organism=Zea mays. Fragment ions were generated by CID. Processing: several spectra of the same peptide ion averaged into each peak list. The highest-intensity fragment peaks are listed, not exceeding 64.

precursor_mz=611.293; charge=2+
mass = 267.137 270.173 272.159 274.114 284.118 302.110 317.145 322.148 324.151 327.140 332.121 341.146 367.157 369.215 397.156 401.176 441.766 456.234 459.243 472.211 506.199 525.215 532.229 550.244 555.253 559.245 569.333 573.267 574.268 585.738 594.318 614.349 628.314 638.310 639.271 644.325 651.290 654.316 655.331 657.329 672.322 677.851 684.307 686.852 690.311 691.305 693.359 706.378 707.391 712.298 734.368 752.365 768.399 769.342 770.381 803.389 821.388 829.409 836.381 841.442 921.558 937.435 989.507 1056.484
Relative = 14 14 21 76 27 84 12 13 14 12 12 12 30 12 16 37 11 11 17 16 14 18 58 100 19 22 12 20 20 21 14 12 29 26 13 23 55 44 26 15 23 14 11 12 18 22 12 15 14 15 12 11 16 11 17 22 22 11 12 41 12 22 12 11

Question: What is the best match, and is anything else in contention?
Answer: DWVLGTPEGTF [0.99]

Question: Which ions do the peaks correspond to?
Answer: 270.17 = int VLG; 272.16 = int LGT; 274.11 = a(2); 284.12 = int PEG; 302.11 = b(2); 324.15 = y(3); 401.18 = b(3); 532.23 = y(5)-H2O; 550.24 = y(5); 644.33 = a(6); 651.29 = y(6); 654.32 = b(6)-H2O; 655.33 = b(6)-H2O iso1; 672.32 = b(6); 803.39 = y(8)-H2O; 821.39 = y(8); 937.44 = b(9)-H2O; 1056.48 = b(10)

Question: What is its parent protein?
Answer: Malate dehydrogenase, cytoplasmic (Q08062), residues 257 to 267.

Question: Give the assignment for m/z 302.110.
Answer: The signal at m/z 302.110 is annotated b(2): the first 2 residues (DW), charge 1+.

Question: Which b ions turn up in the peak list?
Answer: b2, b3, b6 and b10.